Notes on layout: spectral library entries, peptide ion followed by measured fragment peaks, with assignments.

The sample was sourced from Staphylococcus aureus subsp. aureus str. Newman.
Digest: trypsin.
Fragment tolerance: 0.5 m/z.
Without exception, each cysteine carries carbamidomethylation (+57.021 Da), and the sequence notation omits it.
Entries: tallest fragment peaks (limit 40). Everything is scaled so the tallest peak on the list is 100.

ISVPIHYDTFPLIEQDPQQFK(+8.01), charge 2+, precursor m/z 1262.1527
pic 648.46 / 14
pic 655.34 / 99 = y5
pic 656.33 / 13 = y5 isotope
pic 696.49 / 13
pic 874.41 / 16
pic 881.68 / 13
pic 913.62 / 60
pic 925.63 / 16 = b8
pic 1007.82 / 36 = y16^2+
pic 1027.60 / 38 = y8
pic 1099.67 / 21
pic 1103.91 / 18
pic 1104.68 / 18
pic 1112.61 / 64 = y18^2+
pic 1113.24 / 22
pic 1140.68 / 14 = y9
pic 1155.76 / 27 = b10-18
pic 1162.71 / 14
pic 1173.55 / 27 = b10
pic 1197.87 / 14
pic 1206.23 / 16
pic 1243.91 / 17
pic 1244.87 / 17
pic 1249.81 / 15
pic 1299.75 / 14
pic 1350.83 / 100 = y11
pic 1351.79 / 50 = y11 isotope
pic 1496.80 / 24 = b13
pic 1497.88 / 39 = y12
pic 1498.85 / 16 = y12 isotope
pic 1569.82 / 19
pic 1570.86 / 18
pic 1598.89 / 25 = y13
pic 1599.83 / 23 = y13 isotope
pic 1714.08 / 34 = y14
pic 1869.01 / 79 = b16
pic 1870.00 / 60 = b16 isotope
pic 1875.99 / 21
pic 1877.14 / 22
pic 1877.95 / 22
Confidence: almost certain